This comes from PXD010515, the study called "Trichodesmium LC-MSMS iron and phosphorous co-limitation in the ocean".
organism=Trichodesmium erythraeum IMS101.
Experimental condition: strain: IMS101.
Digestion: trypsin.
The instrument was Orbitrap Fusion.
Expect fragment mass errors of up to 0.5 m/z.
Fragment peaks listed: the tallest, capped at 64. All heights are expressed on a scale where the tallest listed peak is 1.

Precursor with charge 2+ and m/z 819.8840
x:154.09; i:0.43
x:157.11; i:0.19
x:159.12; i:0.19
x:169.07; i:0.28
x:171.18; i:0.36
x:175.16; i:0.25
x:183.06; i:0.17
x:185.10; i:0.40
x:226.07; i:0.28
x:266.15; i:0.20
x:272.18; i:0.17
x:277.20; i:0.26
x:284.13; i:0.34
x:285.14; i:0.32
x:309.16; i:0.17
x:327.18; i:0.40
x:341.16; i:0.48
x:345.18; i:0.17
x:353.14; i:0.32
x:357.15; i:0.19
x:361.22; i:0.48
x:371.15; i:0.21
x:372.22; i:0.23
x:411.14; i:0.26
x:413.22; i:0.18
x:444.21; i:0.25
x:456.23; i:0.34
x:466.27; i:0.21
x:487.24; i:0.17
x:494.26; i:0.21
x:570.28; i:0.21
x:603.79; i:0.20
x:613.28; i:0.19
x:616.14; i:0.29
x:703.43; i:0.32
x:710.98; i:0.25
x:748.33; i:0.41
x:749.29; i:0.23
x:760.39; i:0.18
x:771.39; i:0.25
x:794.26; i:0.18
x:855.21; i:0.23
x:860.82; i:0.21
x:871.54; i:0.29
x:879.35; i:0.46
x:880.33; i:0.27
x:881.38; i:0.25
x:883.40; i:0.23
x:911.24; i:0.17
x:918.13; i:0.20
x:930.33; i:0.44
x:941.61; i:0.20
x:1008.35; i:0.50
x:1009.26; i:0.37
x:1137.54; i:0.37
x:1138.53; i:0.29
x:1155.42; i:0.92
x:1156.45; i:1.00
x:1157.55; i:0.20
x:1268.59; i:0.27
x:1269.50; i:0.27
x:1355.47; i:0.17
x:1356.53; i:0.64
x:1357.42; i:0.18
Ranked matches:
- SPVSLFEMGSNEWR (confidence 99%)
PTMs: none | Chemical formula: C72H107N19O23S | Calculated mass: 1637.7508 Da | Mass error: +1.6 ppm | Intensity explained: 39% | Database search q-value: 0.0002 | Source protein: Peptidase S15 (Tery_0437, Q119C8) | Residues: 320-333 | Species: Trichodesmium erythraeum | Residues the ladder does not order: S1-P2, G9-E12
Ions assigned: y9 = 1155.42; y8 = 1008.35; y2 = 361.22; y7 = 879.35; y6 = 748.33; b2 = 185.10; y8+i = 1009.26; a5 = 456.23; b3 = 284.13; b4-18 = 353.14; y10+i = 1269.50; y10 = 1268.59; y7+i = 880.33; y1 = 175.16; y6+i = 749.29; b5-18 = 466.27; b4 = 371.15; b3-18 = 266.15; immonium W = 159.12; a2 or y1-18 = 157.11; b6-18 = 613.28; b7 = 760.39; y11 = 1355.47